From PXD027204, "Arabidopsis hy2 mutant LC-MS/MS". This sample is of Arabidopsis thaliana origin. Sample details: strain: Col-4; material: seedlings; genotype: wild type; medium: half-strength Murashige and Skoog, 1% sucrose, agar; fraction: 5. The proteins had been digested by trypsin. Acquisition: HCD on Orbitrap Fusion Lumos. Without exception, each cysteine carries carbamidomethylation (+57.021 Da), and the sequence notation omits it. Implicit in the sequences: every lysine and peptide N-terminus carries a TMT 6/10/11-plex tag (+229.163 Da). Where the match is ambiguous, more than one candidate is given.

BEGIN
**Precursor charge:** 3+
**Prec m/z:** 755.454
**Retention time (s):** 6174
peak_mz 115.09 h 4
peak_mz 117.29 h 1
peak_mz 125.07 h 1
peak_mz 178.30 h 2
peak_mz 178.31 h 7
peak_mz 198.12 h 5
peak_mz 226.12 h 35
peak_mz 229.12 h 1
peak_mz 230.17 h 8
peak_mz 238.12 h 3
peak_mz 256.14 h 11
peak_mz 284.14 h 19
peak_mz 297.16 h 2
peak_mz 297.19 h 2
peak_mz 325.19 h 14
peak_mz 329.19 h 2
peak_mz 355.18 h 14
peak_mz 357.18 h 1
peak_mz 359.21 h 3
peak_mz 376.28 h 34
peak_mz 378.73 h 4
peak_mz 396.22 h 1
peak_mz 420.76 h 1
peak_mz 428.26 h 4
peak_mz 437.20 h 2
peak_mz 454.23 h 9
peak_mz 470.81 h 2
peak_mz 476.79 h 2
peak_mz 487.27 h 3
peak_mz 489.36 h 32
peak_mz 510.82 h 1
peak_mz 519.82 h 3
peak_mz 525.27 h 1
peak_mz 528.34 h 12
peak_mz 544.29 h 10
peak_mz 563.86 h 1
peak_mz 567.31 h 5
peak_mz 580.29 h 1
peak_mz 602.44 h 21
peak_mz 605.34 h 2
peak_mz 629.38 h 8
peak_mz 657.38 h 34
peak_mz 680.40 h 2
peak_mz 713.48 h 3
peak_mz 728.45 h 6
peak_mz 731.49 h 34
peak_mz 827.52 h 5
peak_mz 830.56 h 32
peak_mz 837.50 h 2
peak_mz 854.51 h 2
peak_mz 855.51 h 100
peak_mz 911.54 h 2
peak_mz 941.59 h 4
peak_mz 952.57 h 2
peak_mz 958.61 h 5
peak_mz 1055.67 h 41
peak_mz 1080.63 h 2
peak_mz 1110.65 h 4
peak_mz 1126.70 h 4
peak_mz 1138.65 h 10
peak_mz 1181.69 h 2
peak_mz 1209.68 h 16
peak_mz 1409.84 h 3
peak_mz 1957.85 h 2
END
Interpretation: EQGIVVPWAPQVELLK
Conf.: 0.99
PTMs: only the fixed ones
Molecular formula: C101[13C]8H176N22[15N]2O27
Intensity explained: 91%
Bonds covered: 14 of 15
Measured neutral mass: 2263.340 Da
Order not shown by the fragments: none
Matched peaks: 376.28 [y1]; 489.36 [y2]; 602.44 [y3]; 731.49 [y4]; 830.56 [y5]; 958.61 [y6]; 1055.67 [y7]; 528.34 [y7^2+]; 1126.70 [y8]; 563.86 [y8^2+]; 1409.84 [y10]; 359.21 [b1]; 487.27 [b2]; 544.29 [b3]; 657.38 [b4]; 855.51 [b6]; 952.57 [b7]; 1138.65 [b8]; 1209.68 [b9]; 713.48 [y4-18]; 941.59 [y6-17]; 470.81 [y6-18^2+]; 519.82 [y7-17^2+]; 837.50 [b6-18]; 629.38 [a4]; 827.52 [a6]; 1110.65 [a8]; 1181.69 [a9]; 198.12 [int. PQ-28]; 226.12 [int. PQ]; 229.12 [int. VE]; 256.14 [int. PW-28]; 284.14 [int. PW]; 297.16 [int. APQ]; 325.19 [int. PQV]; 355.18 [int. PWA]; 357.18 [int. QVE]; 396.22 [int. APQV]; 454.23 [int. PQVE]; 567.31 [int. PQVEL]; 580.29 [int. PWAPQ]; 680.40 [int. PQVELL]; 230.17 [intact tag]